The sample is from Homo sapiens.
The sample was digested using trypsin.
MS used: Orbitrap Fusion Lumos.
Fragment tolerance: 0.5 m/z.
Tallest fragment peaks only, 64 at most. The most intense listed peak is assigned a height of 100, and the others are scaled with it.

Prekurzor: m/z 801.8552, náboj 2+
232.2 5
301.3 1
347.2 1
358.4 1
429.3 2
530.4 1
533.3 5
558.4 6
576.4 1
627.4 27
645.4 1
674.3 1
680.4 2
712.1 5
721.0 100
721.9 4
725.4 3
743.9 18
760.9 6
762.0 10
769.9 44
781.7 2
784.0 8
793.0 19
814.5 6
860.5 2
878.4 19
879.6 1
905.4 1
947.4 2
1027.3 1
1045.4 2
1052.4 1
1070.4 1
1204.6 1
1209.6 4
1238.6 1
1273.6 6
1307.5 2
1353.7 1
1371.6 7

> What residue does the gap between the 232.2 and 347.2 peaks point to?
Between the peaks lies a gap of 115.0, matching aspartate (D), for which the residue mass is 115.0.

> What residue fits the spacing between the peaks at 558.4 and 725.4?
Gap: 167.0 | Match: serine (S) with phosphorylation | Residue mass: 167.0

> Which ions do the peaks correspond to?
232.2,y2 +GR
347.2,y3 +D
533.3,y5 +SV
878.4,y8 +PTM[Oxidation]
558.4,b4
725.4,b5 +S[Phospho]
1371.6,b11
860.5,y8-18
947.4,y9-98
1204.6,y12-98
627.4,b5-98
905.4,b7-18
1238.6,b10-18
1273.6,b11-98
1353.7,b11-18
793.0,prec-18^2

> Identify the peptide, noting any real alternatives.
[TMT6plex]-AGAES[Phospho]PTM[Oxidation]SVDGR (almost certain)

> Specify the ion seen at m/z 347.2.
m/z 347.2, ion y3, the last 3 residues (DGR), charge 1+.

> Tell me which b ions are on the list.
b4, b5 and b11.